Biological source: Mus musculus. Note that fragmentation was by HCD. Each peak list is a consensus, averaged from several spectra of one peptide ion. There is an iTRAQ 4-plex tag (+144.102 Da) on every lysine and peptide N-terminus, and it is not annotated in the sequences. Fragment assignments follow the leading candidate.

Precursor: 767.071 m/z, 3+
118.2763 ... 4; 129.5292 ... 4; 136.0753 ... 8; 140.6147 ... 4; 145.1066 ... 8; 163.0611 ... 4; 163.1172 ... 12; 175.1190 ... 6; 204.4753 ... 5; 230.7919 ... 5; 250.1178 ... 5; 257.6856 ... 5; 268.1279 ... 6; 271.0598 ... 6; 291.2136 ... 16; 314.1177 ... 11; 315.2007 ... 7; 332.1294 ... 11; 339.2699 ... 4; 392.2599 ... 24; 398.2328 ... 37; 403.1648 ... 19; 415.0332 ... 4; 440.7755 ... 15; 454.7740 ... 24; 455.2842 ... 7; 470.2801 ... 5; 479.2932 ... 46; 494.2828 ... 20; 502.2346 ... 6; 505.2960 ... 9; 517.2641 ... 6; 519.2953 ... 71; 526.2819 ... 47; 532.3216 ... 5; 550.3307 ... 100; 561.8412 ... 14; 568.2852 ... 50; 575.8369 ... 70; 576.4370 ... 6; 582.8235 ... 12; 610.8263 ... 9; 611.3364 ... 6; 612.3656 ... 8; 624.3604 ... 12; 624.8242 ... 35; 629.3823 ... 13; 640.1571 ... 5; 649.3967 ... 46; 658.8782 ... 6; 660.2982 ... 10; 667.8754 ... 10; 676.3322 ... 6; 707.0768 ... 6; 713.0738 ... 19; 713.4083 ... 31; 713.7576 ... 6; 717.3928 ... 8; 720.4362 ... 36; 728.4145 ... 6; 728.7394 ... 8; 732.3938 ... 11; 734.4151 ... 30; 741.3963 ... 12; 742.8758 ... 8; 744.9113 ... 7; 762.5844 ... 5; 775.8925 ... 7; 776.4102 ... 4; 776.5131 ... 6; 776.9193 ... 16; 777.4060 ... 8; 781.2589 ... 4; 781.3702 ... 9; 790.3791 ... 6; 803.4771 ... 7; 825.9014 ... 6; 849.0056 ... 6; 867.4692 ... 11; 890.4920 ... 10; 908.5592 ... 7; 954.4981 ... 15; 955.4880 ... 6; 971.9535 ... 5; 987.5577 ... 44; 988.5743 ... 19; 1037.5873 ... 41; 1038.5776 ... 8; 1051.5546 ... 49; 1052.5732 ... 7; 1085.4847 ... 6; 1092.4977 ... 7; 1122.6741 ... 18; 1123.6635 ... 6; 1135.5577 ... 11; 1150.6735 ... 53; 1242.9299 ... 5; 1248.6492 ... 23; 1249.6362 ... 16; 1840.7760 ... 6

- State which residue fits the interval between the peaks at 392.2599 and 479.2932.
  A gap of 87.0333 fits serine (S), residue mass 87.0320.

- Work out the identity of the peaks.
  y1 +K at 291.2136; y2 +T at 392.2599; y3 +S at 479.2932; y4 +A at 550.3307; y5 +V at 649.3967; y6 +A at 720.4362; y7 +M(+15.99) at 867.4692; y8 +S at 954.4981; y9 +P at 1051.5546; y9²⁺ at 526.2819; y10²⁺ +L at 582.8235; b4 at 629.3823; b8 at 1135.5577; b8²⁺ at 568.2852; b9 +L at 1248.6492; b9²⁺ at 624.8242; b12²⁺ +PSM(+15.99) at 790.3791; b13²⁺ +A at 825.9014; y4-H2O at 532.3216; y7-CH4SO at 803.4771; y8-CH4SO at 890.4920; y9-CH4SO at 987.5577; y9-CH4SO²⁺ at 494.2828; b6-H3PO4²⁺ at 398.2328; b7-H3PO4²⁺ at 454.7740; b8-H3PO4 at 1037.5873; b8-H3PO4²⁺ at 519.2953; b9-H3PO4 at 1150.6735; b9-H3PO4²⁺ at 575.8369; b10-H3PO4²⁺ at 624.3604; b11-H3PO4²⁺ at 667.8754; b12-H3PO4²⁺ at 741.3963; b12-H2O²⁺ at 781.3702; b13-H3PO4²⁺ at 776.9193; p-H3PO4³⁺ at 734.4151; int(PSM(+15.99)-H2O) at 314.1177; int(PSM(+15.99)) at 332.1294; int(PSM(+15.99)A) at 403.1648; int(PSM(+15.99)AV) at 502.2346; cleaved tag at 145.1066; y8+i at 955.4880; y9-CH4SO+i at 988.5743; b8-H3PO4+i at 1038.5776; y9+i at 1052.5732; b9+i at 1249.6362

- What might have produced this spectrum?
  LSRQPS(+79.97)IELPSM(+15.99)AVASTK
Conf.: 0.99

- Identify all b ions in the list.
  b4, b8, b9, b12 and b13.

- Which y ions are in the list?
  y1, y2, y3, y4, y5, y6, y7, y8, y9 and y10.

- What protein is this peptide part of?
  Lymphocyte-specific protein 1 (Lsp1, P19973), residues 238 to 255.